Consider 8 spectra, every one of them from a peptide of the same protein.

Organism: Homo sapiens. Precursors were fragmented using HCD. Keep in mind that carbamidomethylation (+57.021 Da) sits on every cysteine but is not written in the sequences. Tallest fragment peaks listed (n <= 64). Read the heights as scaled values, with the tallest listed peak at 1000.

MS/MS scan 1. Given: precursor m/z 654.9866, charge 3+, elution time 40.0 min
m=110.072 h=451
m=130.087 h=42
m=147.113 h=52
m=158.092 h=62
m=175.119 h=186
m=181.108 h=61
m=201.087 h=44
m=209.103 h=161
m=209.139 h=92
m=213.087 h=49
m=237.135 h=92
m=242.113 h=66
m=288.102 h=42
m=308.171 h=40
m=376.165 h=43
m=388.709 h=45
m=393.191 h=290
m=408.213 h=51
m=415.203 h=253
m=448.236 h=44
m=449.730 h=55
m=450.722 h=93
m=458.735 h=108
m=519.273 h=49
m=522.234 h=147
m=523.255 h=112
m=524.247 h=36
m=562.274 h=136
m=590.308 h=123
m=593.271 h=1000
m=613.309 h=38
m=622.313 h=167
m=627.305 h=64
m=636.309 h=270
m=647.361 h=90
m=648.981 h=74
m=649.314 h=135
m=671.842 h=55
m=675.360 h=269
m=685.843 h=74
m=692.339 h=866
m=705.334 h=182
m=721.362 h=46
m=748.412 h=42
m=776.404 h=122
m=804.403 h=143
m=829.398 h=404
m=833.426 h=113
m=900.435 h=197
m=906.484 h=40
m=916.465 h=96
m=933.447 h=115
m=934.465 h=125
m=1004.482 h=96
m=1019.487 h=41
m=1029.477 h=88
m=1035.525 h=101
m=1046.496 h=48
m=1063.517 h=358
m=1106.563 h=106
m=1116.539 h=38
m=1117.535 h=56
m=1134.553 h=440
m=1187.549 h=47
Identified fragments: [(175.12, "y1"), (393.19, "y3"), (522.23, "y4"), (593.27, "y5"), (692.34, "y6"), (829.40, "y7"), (415.20, "y7++"), (900.44, "y8"), (450.72, "y8++"), (1029.48, "y9"), (1187.55, "y11"), (562.27, "b5"), (675.36, "b6"), (776.40, "b7"), (388.71, "b7++"), (833.43, "b8"), (1063.52, "b10"), (1134.55, "b11"), (636.31, "b12++"), (685.84, "b13++"), (721.36, "b14++"), (158.09, "y1-NH3"), (376.17, "y3-NH3"), (408.21, "b8-H2O++"), (916.47, "b9-H2O"), (458.74, "b9-H2O++"), (1046.50, "b10-NH3"), (523.26, "b10-H2O++"), (1116.54, "b11-H2O"), (1117.54, "b11-NH3"), (627.31, "b12-H2O++"), (647.36, "a6"), (748.41, "a7"), (1035.53, "a10"), (1106.56, "a11"), (648.98, "precursor-H2O+++"), (649.31, "precursor-NH3+++"), (181.11, "AH-CO internal"), (201.09, "EA internal"), (209.10, "AH internal"), (209.14, "HV-CO internal"), (237.14, "HV internal"), (308.17, "AHV internal"), (110.07, "immonium H")]
Possible identities:
1) RNFSGLTGTEAHVAESMR (0.99)

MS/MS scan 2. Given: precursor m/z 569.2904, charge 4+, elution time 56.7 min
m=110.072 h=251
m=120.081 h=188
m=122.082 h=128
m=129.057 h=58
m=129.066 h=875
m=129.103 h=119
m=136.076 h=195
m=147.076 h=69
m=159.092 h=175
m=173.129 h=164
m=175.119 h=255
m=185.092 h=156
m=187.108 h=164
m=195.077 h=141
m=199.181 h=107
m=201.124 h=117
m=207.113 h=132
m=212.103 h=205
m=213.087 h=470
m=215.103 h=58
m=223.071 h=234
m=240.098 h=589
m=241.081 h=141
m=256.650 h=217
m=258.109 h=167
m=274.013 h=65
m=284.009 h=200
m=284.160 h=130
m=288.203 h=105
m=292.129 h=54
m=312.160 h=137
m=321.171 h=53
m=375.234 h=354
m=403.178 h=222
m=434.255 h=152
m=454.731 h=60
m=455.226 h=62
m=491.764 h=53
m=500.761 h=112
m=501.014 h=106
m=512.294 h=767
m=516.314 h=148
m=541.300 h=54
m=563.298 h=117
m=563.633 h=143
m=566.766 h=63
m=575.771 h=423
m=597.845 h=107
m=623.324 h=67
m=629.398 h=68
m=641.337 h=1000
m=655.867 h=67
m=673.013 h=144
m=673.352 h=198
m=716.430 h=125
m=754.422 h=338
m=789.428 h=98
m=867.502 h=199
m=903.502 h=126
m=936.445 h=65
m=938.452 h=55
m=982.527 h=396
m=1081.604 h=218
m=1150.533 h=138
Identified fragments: [(175.12, "y1"), (288.20, "y2"), (375.23, "y3"), (512.29, "y4"), (256.65, "y4++"), (641.34, "y5"), (321.17, "y5++"), (754.42, "y6"), (867.50, "y7"), (434.26, "y7++"), (982.53, "y8"), (491.76, "y8++"), (1081.60, "y9"), (541.30, "y9++"), (597.85, "y10++"), (673.01, "y18+++"), (258.11, "b2"), (623.32, "y5-H2O"), (240.10, "b2-H2O"), (241.08, "b2-NH3"), (173.13, "SI-CO internal"), (185.09, "PD-CO internal"), (187.11, "DV-CO internal"), (201.12, "SI internal"), (213.09, "PD internal"), (215.10, "DV internal"), (110.07, "immonium H"), (673.35, "y18+++ isotope")]
Possible identities:
1) EQPDVEGHTSIVDLIEHSIR (0.99)

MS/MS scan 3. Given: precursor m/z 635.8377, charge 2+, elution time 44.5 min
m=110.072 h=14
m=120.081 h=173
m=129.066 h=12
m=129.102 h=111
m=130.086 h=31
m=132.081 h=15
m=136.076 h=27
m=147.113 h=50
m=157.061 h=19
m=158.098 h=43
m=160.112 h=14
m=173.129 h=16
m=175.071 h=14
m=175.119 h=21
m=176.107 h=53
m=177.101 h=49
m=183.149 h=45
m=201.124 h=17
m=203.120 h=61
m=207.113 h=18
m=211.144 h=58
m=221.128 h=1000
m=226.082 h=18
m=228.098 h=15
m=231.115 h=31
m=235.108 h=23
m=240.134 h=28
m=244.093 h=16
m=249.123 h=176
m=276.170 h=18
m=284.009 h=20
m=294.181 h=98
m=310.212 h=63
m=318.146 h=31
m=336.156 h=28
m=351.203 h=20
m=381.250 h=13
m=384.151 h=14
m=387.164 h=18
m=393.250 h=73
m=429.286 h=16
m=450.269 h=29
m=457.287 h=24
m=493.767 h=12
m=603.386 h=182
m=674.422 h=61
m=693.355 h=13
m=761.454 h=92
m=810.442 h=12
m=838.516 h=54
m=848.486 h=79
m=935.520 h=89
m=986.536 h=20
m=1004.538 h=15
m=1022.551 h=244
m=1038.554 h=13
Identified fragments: [(147.11, "y1"), (294.18, "y2"), (393.25, "y3"), (603.39, "y5"), (674.42, "y6"), (761.45, "y7"), (848.49, "y8"), (935.52, "y9"), (1022.55, "y10"), (249.12, "b2"), (336.16, "b3"), (129.10, "y1-H2O"), (130.09, "y1-NH3"), (276.17, "y2-H2O"), (1004.54, "y10-H2O"), (231.12, "b2-H2O"), (318.15, "b3-H2O"), (221.13, "a2"), (157.06, "SS-H2O internal"), (175.07, "SS internal"), (183.15, "PI-CO internal"), (207.11, "FS-CO internal"), (211.14, "PI internal"), (235.11, "FS internal"), (310.21, "PIV internal"), (381.25, "APIV internal"), (120.08, "immonium F")]
Possible identities:
1) TFSSSSAPIVFK (0.99)

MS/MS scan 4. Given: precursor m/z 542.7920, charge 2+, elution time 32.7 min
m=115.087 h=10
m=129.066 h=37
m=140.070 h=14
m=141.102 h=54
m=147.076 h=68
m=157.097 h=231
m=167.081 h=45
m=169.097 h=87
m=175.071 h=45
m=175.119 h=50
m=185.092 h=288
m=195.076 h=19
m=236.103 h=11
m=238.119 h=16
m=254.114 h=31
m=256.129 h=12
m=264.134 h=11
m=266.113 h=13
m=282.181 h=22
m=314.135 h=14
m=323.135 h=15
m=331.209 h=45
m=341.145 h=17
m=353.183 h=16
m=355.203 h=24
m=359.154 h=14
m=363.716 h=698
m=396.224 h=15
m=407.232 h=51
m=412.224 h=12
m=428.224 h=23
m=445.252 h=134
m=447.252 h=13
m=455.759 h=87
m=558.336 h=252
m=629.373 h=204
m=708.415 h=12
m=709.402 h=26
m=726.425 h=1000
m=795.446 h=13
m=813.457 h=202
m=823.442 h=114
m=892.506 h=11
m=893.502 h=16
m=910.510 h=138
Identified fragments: [(175.12, "y1"), (331.21, "y3"), (445.25, "y4"), (558.34, "y5"), (629.37, "y6"), (726.43, "y7"), (363.72, "y7++"), (813.46, "y8"), (407.23, "y8++"), (910.51, "y9"), (455.76, "y9++"), (175.07, "b2"), (359.15, "b4"), (428.22, "y4-NH3"), (709.40, "y7-NH3"), (355.20, "y7-NH3++"), (795.45, "y8-H2O"), (892.51, "y9-H2O"), (254.11, "b3-H2O"), (341.15, "b4-H2O"), (147.08, "a2"), (141.10, "PA-CO internal"), (157.10, "GV internal"), (167.08, "SP-H2O internal"), (169.10, "PA internal"), (185.09, "SP internal"), (238.12, "SPA-H2O internal"), (256.13, "SPA internal"), (282.18, "PAL internal"), (353.18, "PSPA internal"), (396.22, "PALN internal")]
Possible identities:
1) SSPSPALNGVR (0.99)

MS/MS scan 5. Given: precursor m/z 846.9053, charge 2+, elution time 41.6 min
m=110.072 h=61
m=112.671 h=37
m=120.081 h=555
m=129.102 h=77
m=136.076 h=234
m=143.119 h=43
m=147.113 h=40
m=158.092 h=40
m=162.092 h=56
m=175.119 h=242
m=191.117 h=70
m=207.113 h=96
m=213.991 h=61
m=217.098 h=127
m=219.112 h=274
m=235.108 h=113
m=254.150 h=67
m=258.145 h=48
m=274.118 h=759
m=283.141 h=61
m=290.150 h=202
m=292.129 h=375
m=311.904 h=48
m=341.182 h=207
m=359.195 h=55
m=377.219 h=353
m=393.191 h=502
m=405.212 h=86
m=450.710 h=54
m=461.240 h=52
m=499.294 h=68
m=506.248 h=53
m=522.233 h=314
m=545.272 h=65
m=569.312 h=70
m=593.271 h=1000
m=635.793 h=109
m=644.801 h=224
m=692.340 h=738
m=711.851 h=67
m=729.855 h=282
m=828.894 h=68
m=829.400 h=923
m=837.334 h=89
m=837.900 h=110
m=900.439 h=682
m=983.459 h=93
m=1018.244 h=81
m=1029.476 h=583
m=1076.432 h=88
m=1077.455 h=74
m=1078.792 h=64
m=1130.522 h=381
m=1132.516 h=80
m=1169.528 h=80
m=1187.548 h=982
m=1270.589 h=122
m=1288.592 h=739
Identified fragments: [(175.12, "y1"), (393.19, "y3"), (522.23, "y4"), (593.27, "y5"), (692.34, "y6"), (829.40, "y7"), (900.44, "y8"), (1029.48, "y9"), (1130.52, "y10"), (1187.55, "y11"), (1288.59, "y12"), (644.80, "y12++"), (729.86, "y14++"), (235.11, "b2"), (292.13, "b3"), (405.21, "b4"), (158.09, "y1-NH3"), (1169.53, "y11-H2O"), (1270.59, "y12-H2O"), (635.79, "y12-H2O++"), (217.10, "b2-H2O"), (274.12, "b3-H2O"), (545.27, "b6-H2O"), (983.46, "b10-H2O"), (207.11, "a2"), (377.22, "a4"), (837.90, "precursor-H2O++"), (258.15, "SGL internal"), (359.20, "SGLT internal"), (110.07, "immonium H"), (120.08, "immonium F")]
Possible identities:
1) FSGLTGTEAHVAESMR (0.99)

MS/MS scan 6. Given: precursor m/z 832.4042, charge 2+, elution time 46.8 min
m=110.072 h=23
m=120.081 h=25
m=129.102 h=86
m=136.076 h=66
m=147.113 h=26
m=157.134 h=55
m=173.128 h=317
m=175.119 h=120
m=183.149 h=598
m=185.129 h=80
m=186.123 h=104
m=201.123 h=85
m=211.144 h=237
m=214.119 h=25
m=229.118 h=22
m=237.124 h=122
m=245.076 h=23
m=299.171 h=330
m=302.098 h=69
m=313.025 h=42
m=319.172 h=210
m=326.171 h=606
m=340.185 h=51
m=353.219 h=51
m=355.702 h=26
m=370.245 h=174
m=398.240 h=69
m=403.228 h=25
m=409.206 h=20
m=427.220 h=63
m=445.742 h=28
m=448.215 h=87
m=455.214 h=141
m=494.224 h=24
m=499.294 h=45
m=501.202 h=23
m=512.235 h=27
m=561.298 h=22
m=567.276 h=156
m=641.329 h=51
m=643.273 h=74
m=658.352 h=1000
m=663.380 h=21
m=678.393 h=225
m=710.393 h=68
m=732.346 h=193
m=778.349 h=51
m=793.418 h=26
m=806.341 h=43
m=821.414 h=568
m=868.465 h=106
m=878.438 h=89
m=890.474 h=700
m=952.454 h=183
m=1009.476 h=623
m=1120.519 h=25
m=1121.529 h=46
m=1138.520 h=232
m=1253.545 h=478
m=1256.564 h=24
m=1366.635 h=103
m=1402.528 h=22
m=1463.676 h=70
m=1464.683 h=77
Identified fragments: [(175.12, "y1"), (319.17, "y3"), (448.22, "y4"), (561.30, "y5"), (658.35, "y6"), (821.41, "y7"), (952.45, "y8"), (1009.48, "y9"), (1138.52, "y10"), (1253.55, "y11"), (1366.64, "y12"), (1463.68, "y13"), (732.35, "y13++"), (201.12, "b2"), (641.33, "y6-NH3"), (1120.52, "y10-H2O"), (173.13, "a2"), (183.15, "PL-CO internal"), (211.14, "PL internal"), (229.12, "LD internal"), (245.08, "DE internal"), (302.10, "DEG internal"), (326.17, "PLD internal"), (340.19, "PLE internal"), (455.21, "PLDE internal"), (512.24, "PLDEG internal"), (643.27, "PLDEGM internal"), (136.08, "immonium Y"), (1464.68, "y13 isotope")]
Possible identities:
1) TVPLDEGMYPLEGSR (0.99)

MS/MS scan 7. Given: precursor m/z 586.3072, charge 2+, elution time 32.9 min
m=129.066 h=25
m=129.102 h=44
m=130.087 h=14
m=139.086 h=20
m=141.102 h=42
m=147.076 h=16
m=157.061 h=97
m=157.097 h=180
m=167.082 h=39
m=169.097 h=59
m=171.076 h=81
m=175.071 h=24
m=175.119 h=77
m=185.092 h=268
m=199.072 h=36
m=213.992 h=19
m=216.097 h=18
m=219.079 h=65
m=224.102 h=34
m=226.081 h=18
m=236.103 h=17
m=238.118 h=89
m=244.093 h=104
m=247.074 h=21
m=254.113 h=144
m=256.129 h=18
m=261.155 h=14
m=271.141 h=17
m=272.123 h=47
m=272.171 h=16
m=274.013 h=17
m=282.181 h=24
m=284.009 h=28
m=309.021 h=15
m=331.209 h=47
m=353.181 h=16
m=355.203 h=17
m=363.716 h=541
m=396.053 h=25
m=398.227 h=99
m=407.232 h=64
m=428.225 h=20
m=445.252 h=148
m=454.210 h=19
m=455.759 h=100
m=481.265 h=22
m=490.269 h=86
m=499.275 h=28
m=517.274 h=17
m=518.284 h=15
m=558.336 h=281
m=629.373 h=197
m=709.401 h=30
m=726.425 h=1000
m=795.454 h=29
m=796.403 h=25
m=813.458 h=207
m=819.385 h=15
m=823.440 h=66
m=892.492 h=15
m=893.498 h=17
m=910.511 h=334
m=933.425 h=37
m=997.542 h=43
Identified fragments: [(175.12, "y1"), (331.21, "y3"), (445.25, "y4"), (558.34, "y5"), (629.37, "y6"), (726.43, "y7"), (363.72, "y7++"), (813.46, "y8"), (407.23, "y8++"), (910.51, "y9"), (455.76, "y9++"), (997.54, "y10"), (499.28, "y10++"), (175.07, "b2"), (428.23, "y4-NH3"), (709.40, "y7-NH3"), (355.20, "y7-NH3++"), (795.45, "y8-H2O"), (398.23, "y8-H2O++"), (892.49, "y9-H2O"), (490.27, "y10-H2O++"), (157.06, "b2-H2O"), (244.09, "b3-H2O"), (147.08, "a2"), (129.10, "GV-CO internal"), (141.10, "PA-CO internal"), (157.10, "GV internal"), (167.08, "SP-H2O internal"), (169.10, "PA internal"), (185.09, "SP internal"), (238.12, "SPA-H2O internal"), (254.11, "SSP-H2O internal"), (256.13, "SPA internal"), (271.14, "NGV internal"), (272.12, "SSP internal"), (282.18, "PAL internal"), (353.18, "PSPA internal")]
Possible identities:
1) SSSPSPALNGVR (0.99)

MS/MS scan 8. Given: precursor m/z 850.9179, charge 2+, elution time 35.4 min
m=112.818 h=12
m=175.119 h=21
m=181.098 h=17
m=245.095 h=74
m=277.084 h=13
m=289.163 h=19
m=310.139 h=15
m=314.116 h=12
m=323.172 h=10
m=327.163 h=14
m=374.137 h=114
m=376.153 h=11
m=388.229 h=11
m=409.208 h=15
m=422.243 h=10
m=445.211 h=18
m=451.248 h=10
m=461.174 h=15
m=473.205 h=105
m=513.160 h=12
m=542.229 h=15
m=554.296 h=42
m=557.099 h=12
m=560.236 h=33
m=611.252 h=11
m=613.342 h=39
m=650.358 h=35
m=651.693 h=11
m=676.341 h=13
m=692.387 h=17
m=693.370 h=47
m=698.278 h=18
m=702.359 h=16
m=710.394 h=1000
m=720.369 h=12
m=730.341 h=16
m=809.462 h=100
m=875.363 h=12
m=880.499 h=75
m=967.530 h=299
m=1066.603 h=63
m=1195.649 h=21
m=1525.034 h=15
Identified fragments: [(175.12, "y1"), (289.16, "y3"), (388.23, "y4"), (613.34, "y6"), (710.39, "y7"), (809.46, "y8"), (880.50, "y9"), (967.53, "y10"), (1066.60, "y11"), (1195.65, "y12"), (720.37, "y14++"), (693.37, "y7-NH3"), (245.10, "PM[+15.9949] internal"), (277.08, "M[+15.9949]E internal"), (323.17, "PPQ internal"), (374.14, "PM[+15.9949]E internal"), (376.15, "M[+15.9949]EV internal"), (473.21, "PM[+15.9949]EV internal"), (560.24, "PM[+15.9949]EVS internal")]
Possible identities:
1) SSSPM[+15.9949]EVSAVPPQVGGR (0.99)

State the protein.
Suppressor of cytokine signaling 6 (SOCS6, O14544).

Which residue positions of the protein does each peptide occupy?
TFSSSSAPIVFK (103-114), SSSPSPALNGVR (161-172), SSPSPALNGVR (162-172), TVPLDEGMYPLEGSR (224-238), SSSPMEVSAVPPQVGGR (244-260), RNFSGLTGTEAHVAESMR (324-341), FSGLTGTEAHVAESMR (326-341), EQPDVEGHTSIVDLIEHSIR (444-463).

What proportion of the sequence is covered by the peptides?
Residues covered: 94; residues in the protein: 535; coverage: 18%.